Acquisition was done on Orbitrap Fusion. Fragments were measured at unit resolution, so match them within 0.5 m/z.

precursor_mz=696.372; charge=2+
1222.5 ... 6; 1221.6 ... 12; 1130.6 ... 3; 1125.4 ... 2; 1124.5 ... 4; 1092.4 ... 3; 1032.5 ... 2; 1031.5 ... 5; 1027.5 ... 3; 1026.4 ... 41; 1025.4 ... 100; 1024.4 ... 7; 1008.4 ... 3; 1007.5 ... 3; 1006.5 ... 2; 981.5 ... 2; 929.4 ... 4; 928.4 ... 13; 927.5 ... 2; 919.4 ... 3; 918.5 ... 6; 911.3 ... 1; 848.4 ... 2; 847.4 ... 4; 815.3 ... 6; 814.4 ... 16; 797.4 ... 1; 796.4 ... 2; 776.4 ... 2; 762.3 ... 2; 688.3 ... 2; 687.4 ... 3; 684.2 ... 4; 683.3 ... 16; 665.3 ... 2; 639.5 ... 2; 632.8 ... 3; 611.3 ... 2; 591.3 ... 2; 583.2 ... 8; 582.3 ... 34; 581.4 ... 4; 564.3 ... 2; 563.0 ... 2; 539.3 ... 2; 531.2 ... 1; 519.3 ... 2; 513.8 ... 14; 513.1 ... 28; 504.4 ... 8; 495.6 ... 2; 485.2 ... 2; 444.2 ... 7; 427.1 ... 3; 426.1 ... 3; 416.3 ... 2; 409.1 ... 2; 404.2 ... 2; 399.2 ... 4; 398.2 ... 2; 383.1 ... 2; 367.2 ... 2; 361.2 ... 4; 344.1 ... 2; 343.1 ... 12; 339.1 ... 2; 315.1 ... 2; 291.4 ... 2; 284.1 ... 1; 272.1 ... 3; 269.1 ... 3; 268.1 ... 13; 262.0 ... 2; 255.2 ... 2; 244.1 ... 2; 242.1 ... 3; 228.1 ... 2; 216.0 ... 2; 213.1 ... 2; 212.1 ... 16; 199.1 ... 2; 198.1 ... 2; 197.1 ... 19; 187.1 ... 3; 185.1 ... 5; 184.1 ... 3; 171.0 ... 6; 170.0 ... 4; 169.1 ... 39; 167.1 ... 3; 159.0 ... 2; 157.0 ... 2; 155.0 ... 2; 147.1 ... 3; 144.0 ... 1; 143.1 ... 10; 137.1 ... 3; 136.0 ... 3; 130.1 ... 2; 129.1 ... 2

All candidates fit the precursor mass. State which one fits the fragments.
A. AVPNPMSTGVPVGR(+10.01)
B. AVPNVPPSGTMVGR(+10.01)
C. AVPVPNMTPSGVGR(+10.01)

C fits best. Matching the b and y ions to the spectrum gives 8 for A, 11 for B and 17 for C.

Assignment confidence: 99%
Peak identities: 185.1 is y1+ +R(+10.01), 242.1 is y2+ +G, 398.2 is y4+ +GV, 582.3 is y6+ +PS, 683.3 is y7+ +T, 814.4 is y8+ +M, 928.4 is y9+ +N, 1025.4 is y10+ +P, 513.1 is y10++, 1124.5 is y11+ +V, 1221.6 is y12+ +P, 171.0 is b2+ +AV, 268.1 is b3+ +P, 167.1 is y1-H2O+, 564.3 is y6-H2O+, 1007.5 is y10-H2O+, 504.4 is y10-H2O++, 143.1 is a2+, 687.4 is prec-H2O++, 583.2 is y6+ M+1, 684.2 is y7+ M+1, 815.3 is y8+ M+1, 929.4 is y9+ M+1, 1026.4 is y10+ M+1, 1125.4 is y11+ M+1, 1222.5 is y12+ M+1